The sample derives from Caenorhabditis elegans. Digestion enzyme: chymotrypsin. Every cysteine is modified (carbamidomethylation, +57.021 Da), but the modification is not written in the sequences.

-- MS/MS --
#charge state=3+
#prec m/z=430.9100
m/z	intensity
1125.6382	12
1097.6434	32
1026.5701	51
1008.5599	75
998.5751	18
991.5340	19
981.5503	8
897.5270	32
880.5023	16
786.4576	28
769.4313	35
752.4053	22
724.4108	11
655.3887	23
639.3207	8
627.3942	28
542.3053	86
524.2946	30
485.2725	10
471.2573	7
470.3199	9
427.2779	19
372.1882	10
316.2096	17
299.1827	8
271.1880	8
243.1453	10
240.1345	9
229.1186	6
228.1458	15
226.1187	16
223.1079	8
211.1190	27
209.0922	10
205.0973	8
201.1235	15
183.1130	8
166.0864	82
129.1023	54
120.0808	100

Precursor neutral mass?
Computed: 1289.708 Da. Method: (m/z − 1.00728) × 3.

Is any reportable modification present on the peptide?
No, there is none to report.

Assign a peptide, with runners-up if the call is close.
ARAKDLNKEVF
Reliability: high, 99%

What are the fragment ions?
{"immonium F": 120.0808, "b5": 542.3053, "y1": 166.0864, "b9-H2O": 1008.5599, "b9": 1026.5701, "b7": 769.4313, "b8": 897.5270, "a10": 1097.6434, "b5-H2O": 524.2946, "a6": 627.3942, "b2-NH3": 211.1190, "b6": 655.3887, "b7-NH3": 752.4053, "b4": 427.2779, "a9": 998.5751, "b8-NH3": 880.5023, "int. DL-CO": 201.1235, "b2": 228.1458, "b10": 1125.6382, "int. NKE": 372.1882, "int. NK": 243.1453, "int. LNKE": 485.2725, "b3": 299.1827, "a3": 271.1880, "int. KDLN": 471.2573, "int. DL": 229.1186}

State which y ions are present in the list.
y1.